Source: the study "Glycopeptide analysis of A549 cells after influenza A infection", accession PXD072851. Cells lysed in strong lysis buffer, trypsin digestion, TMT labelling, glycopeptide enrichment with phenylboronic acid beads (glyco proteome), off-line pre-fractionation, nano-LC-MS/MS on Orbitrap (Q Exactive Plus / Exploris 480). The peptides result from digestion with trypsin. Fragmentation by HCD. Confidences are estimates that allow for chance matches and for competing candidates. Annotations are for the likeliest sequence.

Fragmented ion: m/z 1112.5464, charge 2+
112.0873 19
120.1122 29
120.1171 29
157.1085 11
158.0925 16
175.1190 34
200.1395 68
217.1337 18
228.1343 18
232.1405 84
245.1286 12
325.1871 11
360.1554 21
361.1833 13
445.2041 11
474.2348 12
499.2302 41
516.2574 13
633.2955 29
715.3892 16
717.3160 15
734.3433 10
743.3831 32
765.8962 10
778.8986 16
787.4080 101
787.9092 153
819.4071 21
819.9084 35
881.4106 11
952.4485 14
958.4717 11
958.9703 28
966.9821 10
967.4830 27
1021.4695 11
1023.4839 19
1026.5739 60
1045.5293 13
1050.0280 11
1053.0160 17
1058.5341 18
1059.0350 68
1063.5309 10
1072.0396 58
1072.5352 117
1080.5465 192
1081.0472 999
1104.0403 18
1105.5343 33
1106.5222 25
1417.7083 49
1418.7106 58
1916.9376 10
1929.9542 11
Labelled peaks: 112.0873 immonium R-NH3; 157.1085 y1-H2O; 158.0925 y1-NH3; 175.1190 y1; 200.1395 a2; 228.1343 b2; 232.1405 y2; 325.1871 b3; 361.1833 y3; 445.2041 y4-NH3; 633.2955 y6; 715.3892 a6; 717.3160 y7-NH3; 734.3433 y7; 743.3831 b6; 787.4080 y15-CH4SO^2; 787.9092 y15-CH4SO^2 M+1; 819.4071 y15^2; 819.9084 y15^2 M+1; 881.4106 y8; 952.4485 y9; 1023.4839 y10; 1080.5465 p-CH4SO^2; 1104.0403 p-NH3^2; 1106.5222 y11-CH4SO; 1417.7083 y14-CH4SO; 1418.7106 y14-CH4SO M+1
Shortlist:
#1 NLPFDRPTIM[Oxidation]AAFTGNTEGR: 99%
Mods: oxidation on M10
Chemical formula: C96H150N28O31S
Bond coverage: 12 of 19
Protein's organism: Influenza A
Observed mass: 2223.078 Da
Order taken from the database: N1-L2, F4-D5, P7-M10, G15-T17